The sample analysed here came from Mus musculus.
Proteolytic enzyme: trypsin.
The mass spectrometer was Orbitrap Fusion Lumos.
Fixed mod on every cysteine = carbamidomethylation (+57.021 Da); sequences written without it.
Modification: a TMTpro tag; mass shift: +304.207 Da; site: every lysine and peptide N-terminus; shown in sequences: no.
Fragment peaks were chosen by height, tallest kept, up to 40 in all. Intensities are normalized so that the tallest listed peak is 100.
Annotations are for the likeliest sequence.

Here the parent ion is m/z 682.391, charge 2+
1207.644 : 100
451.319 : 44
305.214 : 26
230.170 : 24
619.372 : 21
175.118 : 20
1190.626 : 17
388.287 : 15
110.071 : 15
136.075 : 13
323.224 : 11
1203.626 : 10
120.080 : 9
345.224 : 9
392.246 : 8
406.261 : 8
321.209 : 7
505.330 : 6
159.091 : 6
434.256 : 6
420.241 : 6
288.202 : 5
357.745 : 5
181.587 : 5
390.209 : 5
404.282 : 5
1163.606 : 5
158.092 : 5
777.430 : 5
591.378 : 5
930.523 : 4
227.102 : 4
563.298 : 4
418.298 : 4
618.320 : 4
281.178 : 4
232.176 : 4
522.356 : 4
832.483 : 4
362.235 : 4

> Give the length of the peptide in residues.
It has 9 residues.

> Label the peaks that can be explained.
158.092 (y1-NH3), 175.118 (y1), 288.202 (y2), 305.214 (tag ion), 345.224 (y3), 406.261 (a1), 434.256 (b1), 563.298 (b2), 777.430 (b4), 930.523 (y8)

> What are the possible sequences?
EELTLEGIR (almost certain)

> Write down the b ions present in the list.
b1, b2 and b4.

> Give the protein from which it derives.
Eukaryotic initiation factor 4A-I (Eif4a1, P60843), residues 239 to 247.

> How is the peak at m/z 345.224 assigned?
At m/z 345.224: y3, corresponding to the last 3 residues (GIR), charge 1+.

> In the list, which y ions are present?
y1, y2, y3 and y8.